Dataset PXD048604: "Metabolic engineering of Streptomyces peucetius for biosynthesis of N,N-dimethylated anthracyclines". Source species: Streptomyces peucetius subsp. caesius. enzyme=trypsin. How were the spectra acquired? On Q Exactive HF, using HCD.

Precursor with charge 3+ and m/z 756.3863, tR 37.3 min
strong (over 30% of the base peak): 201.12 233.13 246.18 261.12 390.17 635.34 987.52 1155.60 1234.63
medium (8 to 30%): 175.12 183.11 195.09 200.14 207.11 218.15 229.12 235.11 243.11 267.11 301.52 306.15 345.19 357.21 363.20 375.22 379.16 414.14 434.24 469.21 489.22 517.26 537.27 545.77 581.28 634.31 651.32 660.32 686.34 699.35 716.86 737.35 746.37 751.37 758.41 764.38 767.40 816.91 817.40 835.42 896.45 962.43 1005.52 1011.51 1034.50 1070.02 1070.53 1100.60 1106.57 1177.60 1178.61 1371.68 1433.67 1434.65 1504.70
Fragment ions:
246.18 y2
375.22 y3
635.34 y5
764.38 y6
835.42 y7
1005.52 y9
1106.57 y10
1177.60 y11
1234.63 y12
1371.68 y13
686.34 y13^2
1034.50 y19^2
1070.02 y20^2
200.14 b2
363.20 b3
434.24 b4
767.40 b7
896.45 b8
517.26 b9^2
545.77 b10^2
581.28 b11^2
660.32 b13^2
716.86 b14^2
816.91 b16^2
357.21 y3-H2O
746.37 y6-H2O
987.52 y9-H2O
183.11 b2-NH3
345.19 b3-H2O
651.32 b6-NH3
195.09 int HG
201.12 int VE-CO
207.11 int AY-CO
229.12 int VE
233.13 int PY-CO
235.11 int AY
261.12 int PY
267.11 int EH
306.15 int AYA
390.17 int EPY
469.21 int AYAY
1178.61 y11+i
Best candidate: KAYAYAVEHGATGIAEPYEVK 0.99
Calculated mass: 2266.1270 Da; Matched intensity: 75%; Cleavages seen: 16 of 20; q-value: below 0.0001; Measured neutral mass: 2266.137 Da